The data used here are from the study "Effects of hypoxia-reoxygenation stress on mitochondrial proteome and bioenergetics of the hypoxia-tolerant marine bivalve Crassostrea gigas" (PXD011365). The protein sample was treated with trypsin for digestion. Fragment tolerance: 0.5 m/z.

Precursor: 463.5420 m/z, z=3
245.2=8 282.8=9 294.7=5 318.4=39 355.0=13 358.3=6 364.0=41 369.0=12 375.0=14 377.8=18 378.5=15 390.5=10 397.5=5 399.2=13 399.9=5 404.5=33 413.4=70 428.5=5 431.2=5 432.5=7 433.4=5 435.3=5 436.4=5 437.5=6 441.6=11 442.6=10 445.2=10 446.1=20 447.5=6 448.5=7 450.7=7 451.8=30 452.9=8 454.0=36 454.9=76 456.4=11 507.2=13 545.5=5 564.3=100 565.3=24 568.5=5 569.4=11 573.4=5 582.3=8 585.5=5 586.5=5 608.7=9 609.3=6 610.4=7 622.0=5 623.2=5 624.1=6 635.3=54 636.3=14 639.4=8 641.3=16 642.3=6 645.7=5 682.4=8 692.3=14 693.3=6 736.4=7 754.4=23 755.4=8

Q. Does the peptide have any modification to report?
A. Yes. Modification list: carbamidomethylation on C10.

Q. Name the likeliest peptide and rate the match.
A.
1. DGTHTEIAGC(+57.02)EAK | 99%

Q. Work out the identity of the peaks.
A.
m/z 564.3: y5
m/z 413.4: b8(2+)
m/z 635.3: y6
m/z 318.4: y6(2+)
m/z 565.3: y5 isotope
m/z 754.4: b7
m/z 377.8: b7(2+)
m/z 641.3: b6
m/z 375.0: y7(2+)
m/z 636.3: y6 isotope
m/z 507.2: y4
m/z 441.6: b9(2+)
m/z 608.7: y11(2+)
m/z 282.8: y5(2+)
m/z 755.4: b7 isotope
m/z 736.4: b7-H2O
m/z 642.3: b6 isotope